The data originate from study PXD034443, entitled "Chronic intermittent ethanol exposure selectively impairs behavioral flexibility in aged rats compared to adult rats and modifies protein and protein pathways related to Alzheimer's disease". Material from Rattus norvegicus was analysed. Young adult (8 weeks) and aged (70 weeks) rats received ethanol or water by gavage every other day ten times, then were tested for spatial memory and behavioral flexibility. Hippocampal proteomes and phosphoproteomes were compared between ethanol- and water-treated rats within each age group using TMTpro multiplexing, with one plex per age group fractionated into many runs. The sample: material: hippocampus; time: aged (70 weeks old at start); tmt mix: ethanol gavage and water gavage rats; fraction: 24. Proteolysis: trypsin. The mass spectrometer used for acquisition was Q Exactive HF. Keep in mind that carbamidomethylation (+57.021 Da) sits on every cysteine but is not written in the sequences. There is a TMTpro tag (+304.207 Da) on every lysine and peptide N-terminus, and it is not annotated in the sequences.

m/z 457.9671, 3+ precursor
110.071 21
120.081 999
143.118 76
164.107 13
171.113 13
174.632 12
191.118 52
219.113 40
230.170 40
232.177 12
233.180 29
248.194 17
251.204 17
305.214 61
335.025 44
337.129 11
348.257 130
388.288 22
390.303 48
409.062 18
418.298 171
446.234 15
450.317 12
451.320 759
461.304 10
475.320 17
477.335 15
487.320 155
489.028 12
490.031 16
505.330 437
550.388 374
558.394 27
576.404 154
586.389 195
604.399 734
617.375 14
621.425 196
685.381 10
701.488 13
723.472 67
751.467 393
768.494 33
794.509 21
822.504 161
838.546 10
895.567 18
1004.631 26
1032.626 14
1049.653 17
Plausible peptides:
1. ISVFAVK (0.99)
Modifications: only the fixed ones | Chemical formula: C53[13C]14H112N10[15N]4O15 | Calculated mass: 1370.8783 Da | Residues the ladder does not order: none
Peaks accounted for:
120.081  immonium F
143.118  internal AV-28
171.113  internal AV
191.118  internal FA-28
219.113  internal FA
305.214  intact tag
390.303  a1
418.298  b1
451.320  y1
477.335  a2
487.320  b2-18
505.330  b2
550.388  y2
576.404  a3
586.389  b3-18
604.399  b3
621.425  y3
723.472  a4
751.467  b4
768.494  y4
794.509  a5
822.504  b5